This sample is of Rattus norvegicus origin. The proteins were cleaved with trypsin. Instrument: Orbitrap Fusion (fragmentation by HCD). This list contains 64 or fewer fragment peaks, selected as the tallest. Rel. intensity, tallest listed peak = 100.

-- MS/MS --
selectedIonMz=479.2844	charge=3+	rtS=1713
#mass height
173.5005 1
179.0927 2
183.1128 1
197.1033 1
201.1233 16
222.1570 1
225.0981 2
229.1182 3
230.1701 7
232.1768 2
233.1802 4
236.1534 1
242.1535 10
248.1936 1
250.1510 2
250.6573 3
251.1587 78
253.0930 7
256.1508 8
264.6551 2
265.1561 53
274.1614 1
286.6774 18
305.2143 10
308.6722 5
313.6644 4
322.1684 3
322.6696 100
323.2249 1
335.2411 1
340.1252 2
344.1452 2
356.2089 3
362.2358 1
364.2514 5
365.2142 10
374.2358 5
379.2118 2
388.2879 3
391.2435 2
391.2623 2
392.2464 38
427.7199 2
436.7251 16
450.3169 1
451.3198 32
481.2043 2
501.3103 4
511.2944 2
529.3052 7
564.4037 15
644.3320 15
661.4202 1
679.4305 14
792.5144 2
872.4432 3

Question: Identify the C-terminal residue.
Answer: Lysine (K).

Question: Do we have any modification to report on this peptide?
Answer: Yes. What should be reported: a TMTpro tag on the N-terminus and a TMTpro tag on K7.

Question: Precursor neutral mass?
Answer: The expression (m/z − 1.00728) × 3 evaluates to 1434.831 Da.

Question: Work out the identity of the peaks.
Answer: 451.3198 -> y1+, 564.4037 -> y2+, 679.4305 -> y3+, 792.5144 -> y4+, 392.2464 -> b1+, 529.3052 -> b2+, 265.1561 -> b2++, 644.3320 -> b3+, 322.6696 -> b3++, 379.2118 -> b4++, 872.4432 -> b5+, 436.7251 -> b5++, 661.4202 -> y3-H2O+, 511.2944 -> b2-H2O+, 256.1508 -> b2-H2O++, 313.6644 -> b3-H2O++, 427.7199 -> b5-H2O++, 364.2514 -> a1+, 501.3103 -> a2+, 201.1233 -> DI-CO internal, 225.0981 -> HD-CO internal, 229.1182 -> DI internal, 253.0930 -> HD internal, 344.1452 -> DID internal, 481.2043 -> HDID internal, 305.2143 -> whole tag

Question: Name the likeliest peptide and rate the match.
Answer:
  [TMTpro]-SHDIDLK[TMTpro] (prob. 99%)

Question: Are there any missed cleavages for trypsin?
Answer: None were missed.

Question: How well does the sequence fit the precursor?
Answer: Against the calculated m/z of 479.2849, the error is -1.0 ppm.